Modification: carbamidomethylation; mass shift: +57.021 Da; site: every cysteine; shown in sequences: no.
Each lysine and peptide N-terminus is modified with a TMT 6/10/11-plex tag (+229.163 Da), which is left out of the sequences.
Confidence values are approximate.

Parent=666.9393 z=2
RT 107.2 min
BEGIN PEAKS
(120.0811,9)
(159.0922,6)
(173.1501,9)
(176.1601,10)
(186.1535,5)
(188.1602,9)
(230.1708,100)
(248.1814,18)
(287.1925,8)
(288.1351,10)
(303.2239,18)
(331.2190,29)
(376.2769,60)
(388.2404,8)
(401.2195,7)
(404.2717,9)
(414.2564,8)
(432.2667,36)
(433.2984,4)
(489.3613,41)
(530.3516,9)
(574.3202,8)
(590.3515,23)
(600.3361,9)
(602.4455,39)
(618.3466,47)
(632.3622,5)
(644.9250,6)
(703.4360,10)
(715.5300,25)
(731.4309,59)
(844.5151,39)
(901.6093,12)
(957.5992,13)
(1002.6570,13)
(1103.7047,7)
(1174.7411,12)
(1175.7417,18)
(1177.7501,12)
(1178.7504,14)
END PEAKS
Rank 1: TTWLLLK (prob. 0.99)
Modifications: only the fixed ones; Precursor error: +4.3 ppm; Protein match: Actin-binding LIM protein 2 (Ablim2, Q8BL65); Precursor neutral mass: 1331.864 Da; Order not fixed by the main ion series: none
Interpreted peaks:
- intact tag, 230.1708
- y1, 376.2769
- b4, 731.4309
- b3, 618.3466
- y2, 489.3613
- b5, 844.5151
- y3, 602.4455
- b2, 432.2667
- b1, 331.2190
- y4, 715.5300
- a3, 590.3515
- a1, 303.2239
- y6, 1002.6570
- b6, 957.5992
- y5, 901.6093
- a4, 703.4360
- TW internal, 288.1351
- a2, 404.2717
- b3-H2O, 600.3361
- b2-H2O, 414.2564
- TWL internal, 401.2195
- imm W, 159.0922

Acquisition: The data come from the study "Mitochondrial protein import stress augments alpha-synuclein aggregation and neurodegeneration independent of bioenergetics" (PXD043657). The sample was obtained from Mus musculus. Sample conditions: material: spinal cord, Triton X-100 insoluble fraction; extract: 0.5% Triton X-100 insoluble fraction. Peptides were generated by digestion with trypsin. The mass spectrometer used for acquisition was Orbitrap Fusion Lumos.